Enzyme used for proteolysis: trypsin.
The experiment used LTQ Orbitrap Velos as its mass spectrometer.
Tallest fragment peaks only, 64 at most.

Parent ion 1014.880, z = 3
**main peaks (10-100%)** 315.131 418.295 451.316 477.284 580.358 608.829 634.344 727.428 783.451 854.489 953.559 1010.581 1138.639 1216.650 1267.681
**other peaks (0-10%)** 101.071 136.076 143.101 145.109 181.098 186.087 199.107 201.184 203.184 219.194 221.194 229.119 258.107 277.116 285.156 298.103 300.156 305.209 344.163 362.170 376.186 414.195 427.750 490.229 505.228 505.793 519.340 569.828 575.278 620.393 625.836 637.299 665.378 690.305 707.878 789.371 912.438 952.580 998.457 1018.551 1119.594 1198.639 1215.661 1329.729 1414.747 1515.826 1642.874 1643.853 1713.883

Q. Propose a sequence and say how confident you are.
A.
  (itraq8)-LTTYAVGQEFLDALPTYQFEK(itraq8), probability 0.99

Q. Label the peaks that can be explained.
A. 1216.650: y7, 953.559: b6, 854.489: b5, 1267.681: b9, 608.829: y7^2+, 1138.639: b8, 451.316: y1, 1010.581: b7, 783.451: b4, 315.131: internal GQE, 727.428: y3, 418.295: b1, 580.358: y2, 1018.551: y5, 376.186: internal FLD, 186.087: internal GQ, 1414.747: b10, 1329.729: y8, 620.393: b3, 505.228: internal EFLD, 199.107: internal PT, 490.229: internal PTYQ, 1198.639: y7-H2O, 519.340: b2, 181.098: internal PT-H2O, 1713.883: b13, 1119.594: y6, 300.156: internal LDA, 136.076: immonium Y, 414.195: internal VGQE, 229.119: internal LD, 258.107: internal QE, 637.299: internal PTYQF, 1642.874: b12, 101.071: immonium Q, 665.378: y8^2+, 285.156: internal VGQ, 362.170: internal PTY, 277.116: internal EF

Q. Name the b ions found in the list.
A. b1, b2, b3, b4, b5, b6, b7, b8, b9, b10, b12 and b13.